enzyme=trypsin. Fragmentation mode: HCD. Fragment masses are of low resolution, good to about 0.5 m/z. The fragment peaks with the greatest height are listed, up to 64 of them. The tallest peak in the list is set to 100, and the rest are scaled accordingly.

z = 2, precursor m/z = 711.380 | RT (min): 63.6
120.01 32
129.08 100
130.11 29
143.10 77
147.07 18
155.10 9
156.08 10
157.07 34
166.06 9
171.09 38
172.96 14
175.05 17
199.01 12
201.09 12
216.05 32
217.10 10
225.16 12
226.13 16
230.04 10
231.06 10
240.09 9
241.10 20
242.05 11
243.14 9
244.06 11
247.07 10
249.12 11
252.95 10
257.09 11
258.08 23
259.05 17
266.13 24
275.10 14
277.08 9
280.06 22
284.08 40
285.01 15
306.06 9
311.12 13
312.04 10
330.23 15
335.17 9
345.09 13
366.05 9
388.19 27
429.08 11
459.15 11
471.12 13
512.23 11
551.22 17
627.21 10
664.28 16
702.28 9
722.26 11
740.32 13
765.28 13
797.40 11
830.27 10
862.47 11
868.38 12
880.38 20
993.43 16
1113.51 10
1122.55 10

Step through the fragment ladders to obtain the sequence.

The precursor is at m/z 711.380, its charge is 2+, and its neutral mass is 1420.745 Da.

y series, reading in from the C-terminus, initial value water plus a proton (19.018):
y1 147.07: +128.05 = K/Q
y2 275.10: +128.03 = K/Q
y3 388.19: +113.09 = L/I
y4 551.22: +163.03 = Y
y5 664.28: +113.06 = L/I
y6 765.28: +101.00 = T
y7 880.38: +115.10 = D
y8 993.43: +113.05 = L/I
y9 1122.55: +129.12 = E
The gap from the last y ion to the whole peptide (MH+) is 299.20, which corresponds to a gap, perhaps L/I + W

b ladder from the N-terminus, baseline proton = 1.007:
b2 171.09: +170.08 = a gap, perhaps A + V, or G + L/I
b4 429.08: +257.99 = tentatively E + E

Across the two ladders, b 171.09 to the complement of y 1122.55: 129.12 = E

Sequence with mass gaps: <gap 170.08>EELDTLYL(K/Q)(K/Q). I and L are not distinguished.

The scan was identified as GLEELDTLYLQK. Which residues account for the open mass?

GL accounts for the 170.08 gap (calc. 170.106).
Whole peptide: calculated 1420.745 Da, measured 1420.745.

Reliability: 0.99
Fragment matches:
y1-H2O+ 129.08
a2+ 143.10
b2+ 171.09
y3+ 388.19
y2-NH3+ 258.08
y7+ 880.38
y1+ 147.07
y4+ 551.22
y8+ 993.43
y5+ 664.28
y2+ 275.10
b7-H2O+ 740.32
y6+ 765.28
b4+ 429.08
y2-H2O+ 257.09
y9+ 1122.55
prec-H2O++ 702.28